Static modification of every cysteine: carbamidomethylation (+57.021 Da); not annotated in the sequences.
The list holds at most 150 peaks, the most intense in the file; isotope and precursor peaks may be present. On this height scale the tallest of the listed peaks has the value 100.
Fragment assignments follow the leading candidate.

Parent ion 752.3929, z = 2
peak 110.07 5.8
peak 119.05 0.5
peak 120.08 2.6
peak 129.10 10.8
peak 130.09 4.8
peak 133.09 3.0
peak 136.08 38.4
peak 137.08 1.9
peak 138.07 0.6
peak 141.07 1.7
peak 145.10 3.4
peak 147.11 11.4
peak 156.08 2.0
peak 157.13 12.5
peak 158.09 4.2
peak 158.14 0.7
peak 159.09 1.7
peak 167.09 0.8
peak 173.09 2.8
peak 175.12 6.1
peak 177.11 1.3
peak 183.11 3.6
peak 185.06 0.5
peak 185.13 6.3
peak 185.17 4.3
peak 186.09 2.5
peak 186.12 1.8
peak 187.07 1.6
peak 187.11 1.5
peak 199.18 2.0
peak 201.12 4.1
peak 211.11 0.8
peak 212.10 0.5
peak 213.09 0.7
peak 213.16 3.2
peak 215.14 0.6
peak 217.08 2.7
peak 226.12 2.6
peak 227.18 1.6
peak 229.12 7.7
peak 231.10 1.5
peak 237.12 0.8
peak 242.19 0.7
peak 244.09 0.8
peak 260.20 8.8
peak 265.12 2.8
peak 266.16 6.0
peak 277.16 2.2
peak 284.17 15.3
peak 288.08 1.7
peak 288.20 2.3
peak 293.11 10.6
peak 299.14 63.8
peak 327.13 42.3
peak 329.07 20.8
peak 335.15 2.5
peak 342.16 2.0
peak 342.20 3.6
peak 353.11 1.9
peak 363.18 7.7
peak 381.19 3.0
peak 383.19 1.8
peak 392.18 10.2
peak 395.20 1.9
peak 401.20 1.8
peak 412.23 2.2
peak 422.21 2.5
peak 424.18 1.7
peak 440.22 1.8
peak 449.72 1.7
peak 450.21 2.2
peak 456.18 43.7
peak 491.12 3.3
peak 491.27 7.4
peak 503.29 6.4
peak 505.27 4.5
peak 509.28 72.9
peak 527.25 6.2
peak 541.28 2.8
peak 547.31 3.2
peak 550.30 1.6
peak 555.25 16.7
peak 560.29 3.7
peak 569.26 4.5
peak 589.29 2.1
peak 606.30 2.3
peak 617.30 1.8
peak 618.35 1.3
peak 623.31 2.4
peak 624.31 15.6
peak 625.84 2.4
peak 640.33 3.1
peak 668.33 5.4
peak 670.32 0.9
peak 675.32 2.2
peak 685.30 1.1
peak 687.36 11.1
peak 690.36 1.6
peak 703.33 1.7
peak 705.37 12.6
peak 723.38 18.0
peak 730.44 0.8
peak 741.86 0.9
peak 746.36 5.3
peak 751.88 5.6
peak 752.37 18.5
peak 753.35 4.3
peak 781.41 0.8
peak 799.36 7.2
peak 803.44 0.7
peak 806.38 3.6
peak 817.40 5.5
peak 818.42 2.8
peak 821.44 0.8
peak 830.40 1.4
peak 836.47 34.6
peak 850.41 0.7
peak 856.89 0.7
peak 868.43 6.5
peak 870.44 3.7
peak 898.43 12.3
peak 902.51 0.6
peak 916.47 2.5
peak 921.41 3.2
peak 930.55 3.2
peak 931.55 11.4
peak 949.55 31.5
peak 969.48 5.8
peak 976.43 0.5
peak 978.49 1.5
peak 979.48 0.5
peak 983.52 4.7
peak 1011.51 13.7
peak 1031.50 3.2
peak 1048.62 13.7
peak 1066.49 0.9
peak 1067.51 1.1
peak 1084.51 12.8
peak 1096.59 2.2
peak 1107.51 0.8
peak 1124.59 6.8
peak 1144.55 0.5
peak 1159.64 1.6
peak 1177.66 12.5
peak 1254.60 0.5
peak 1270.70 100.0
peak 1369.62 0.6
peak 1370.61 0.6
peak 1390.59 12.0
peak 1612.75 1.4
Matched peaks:
ion	m/z
y1 +K	147.11
y2 +H	284.17
y3 +Q	412.23
y4 +P	509.28
y5 +D	624.31
y6 +V	723.38
y7 +L	836.47
y8 +I	949.55
y9 +V	1048.62
y10 +E	1177.66
b2 +YY	327.13
b3 +E	456.18
b4 +V	555.25
b5 +I	668.33
b6 +L	781.41
y1-18	129.10
y1-17	130.09
y2-18	266.16
y3-17	395.20
y4-18	491.27
y5-18	606.30
y6-18	705.37
y8-18	931.55
y10-18	1159.64
a2	299.14
a4	527.25
a5	640.33
int. VI-28	185.17
int. IL-28	199.18
int. EV-28	201.12
int. EV-18	211.11
int. DP	213.09
int. VI	213.16
int. PQ	226.12
int. IL	227.18
int. EV	229.12
int. YE-28	265.12
int. YE	293.11
int. EVI	342.20
int. PQH	363.18
int. YEV	392.18
int. YEVI	505.27
H immonium	110.07
Y immonium	136.08
Y immonium M+1	137.08
Matches: {"YYEVILVDPQHK": "high"}
PTMs: none
Molecular formula: C71H106N16O20
Calculated mass: 1502.7769 Da
Matched intensity: 57%
Protein's organism: Sordaria macrospora
Residues whose order the peaks leave open: none

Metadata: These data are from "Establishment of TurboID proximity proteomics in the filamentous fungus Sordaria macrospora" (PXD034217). Sample organism: Sordaria macrospora. The sample: material: mycelium; medium: Sordaria Westergaard's medium with 50 nM biotin and 40 mg/L arginine; time: 4 days growth; treatment: biotin boost 10 µM, 30 min; extract: biotin affinity purification (Strep-Tactin). Digestion was done with trypsin. MS used: Q Exactive HF. Charge deconvolution was applied to those fragments whose charge was readable.